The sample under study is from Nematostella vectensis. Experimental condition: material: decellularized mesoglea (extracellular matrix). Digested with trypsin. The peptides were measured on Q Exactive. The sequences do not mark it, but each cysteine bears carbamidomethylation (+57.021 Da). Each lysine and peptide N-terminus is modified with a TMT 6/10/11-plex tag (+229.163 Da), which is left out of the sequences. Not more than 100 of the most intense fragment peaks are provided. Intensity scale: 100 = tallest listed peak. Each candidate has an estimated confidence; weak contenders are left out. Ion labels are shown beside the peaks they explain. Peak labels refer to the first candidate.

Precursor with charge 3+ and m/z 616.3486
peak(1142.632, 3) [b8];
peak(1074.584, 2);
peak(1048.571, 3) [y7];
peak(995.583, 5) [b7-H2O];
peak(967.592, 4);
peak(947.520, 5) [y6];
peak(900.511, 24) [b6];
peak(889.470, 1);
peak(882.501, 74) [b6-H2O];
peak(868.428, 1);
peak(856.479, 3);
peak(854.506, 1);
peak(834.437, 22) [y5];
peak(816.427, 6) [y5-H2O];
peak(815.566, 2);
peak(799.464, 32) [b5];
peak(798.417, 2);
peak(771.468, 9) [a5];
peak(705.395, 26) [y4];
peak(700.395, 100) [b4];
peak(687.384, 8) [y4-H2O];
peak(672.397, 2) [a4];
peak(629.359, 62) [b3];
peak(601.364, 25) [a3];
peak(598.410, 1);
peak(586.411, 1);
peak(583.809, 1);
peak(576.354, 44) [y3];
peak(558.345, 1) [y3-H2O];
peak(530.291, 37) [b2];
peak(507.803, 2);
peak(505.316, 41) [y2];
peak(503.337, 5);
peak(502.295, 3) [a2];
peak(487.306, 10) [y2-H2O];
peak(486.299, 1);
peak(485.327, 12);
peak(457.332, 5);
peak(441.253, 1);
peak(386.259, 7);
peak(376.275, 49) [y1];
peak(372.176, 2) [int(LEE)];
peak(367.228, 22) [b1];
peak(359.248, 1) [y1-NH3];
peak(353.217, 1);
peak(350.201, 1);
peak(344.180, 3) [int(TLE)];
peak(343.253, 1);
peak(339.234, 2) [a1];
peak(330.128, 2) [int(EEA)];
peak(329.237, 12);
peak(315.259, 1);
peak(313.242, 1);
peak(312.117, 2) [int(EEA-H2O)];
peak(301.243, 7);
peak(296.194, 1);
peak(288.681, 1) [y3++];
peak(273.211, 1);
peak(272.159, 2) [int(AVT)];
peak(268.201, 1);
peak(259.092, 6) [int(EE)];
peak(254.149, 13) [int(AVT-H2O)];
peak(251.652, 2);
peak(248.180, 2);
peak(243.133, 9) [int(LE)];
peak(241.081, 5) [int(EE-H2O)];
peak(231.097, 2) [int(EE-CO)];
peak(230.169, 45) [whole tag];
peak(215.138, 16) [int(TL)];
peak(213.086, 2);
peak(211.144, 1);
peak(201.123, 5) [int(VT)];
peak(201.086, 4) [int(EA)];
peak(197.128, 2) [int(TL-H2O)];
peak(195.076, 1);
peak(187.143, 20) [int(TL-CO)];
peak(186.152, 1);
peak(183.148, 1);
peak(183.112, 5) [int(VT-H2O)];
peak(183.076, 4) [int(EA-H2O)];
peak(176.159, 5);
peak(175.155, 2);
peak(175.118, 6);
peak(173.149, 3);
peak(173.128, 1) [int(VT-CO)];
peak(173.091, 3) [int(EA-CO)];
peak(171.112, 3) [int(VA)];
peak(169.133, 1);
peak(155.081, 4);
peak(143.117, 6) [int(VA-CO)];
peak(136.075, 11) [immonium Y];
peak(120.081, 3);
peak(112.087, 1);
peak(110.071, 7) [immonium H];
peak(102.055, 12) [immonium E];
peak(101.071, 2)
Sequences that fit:
* HYVAVTLEEAEK	99%
Matched intensity: 87%; Backbone bonds with an ion: 11 of 11; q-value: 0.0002